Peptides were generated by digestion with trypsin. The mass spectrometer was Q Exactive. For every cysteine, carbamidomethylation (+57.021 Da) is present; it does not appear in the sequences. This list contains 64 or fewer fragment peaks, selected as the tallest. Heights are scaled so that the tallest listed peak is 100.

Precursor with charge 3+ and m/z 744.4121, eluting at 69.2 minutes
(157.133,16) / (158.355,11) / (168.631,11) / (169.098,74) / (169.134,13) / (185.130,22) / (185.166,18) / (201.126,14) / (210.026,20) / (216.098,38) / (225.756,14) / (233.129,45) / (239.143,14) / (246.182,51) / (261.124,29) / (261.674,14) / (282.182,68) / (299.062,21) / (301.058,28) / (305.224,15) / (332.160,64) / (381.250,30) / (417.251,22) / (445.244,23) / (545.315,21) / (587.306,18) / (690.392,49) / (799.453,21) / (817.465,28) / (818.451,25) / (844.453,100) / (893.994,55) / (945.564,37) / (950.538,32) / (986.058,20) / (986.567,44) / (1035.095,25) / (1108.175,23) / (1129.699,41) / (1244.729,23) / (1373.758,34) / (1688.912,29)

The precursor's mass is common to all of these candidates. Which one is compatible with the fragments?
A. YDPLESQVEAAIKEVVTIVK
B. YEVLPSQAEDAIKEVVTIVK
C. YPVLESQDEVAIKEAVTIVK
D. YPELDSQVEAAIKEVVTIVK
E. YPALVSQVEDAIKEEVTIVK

E, i.e. YPALVSQVEDAIKEEVTIVK. Matched ions (b and y): 1 for A, 1 for B, 3 for C, 3 for D and 13 for E.

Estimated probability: 0.99
Peak identities: {"844.453": "y15++", "169.098": "internal-PA", "282.182": "internal-PAL", "332.160": "b3", "893.994": "y16++", "246.182": "y2", "233.129": "a2", "986.567": "y18++ iso1", "1129.699": "y10", "216.098": "internal-SQ", "945.564": "y8", "1373.758": "y12", "950.538": "y17++", "381.250": "internal-PALV", "261.124": "b2", "817.465": "y7", "1244.729": "y11", "445.244": "b4", "185.130": "internal-AL", "417.251": "a4", "799.453": "y7-H2O", "986.058": "y18++", "157.133": "internal-AL-CO", "201.126": "internal-VT"}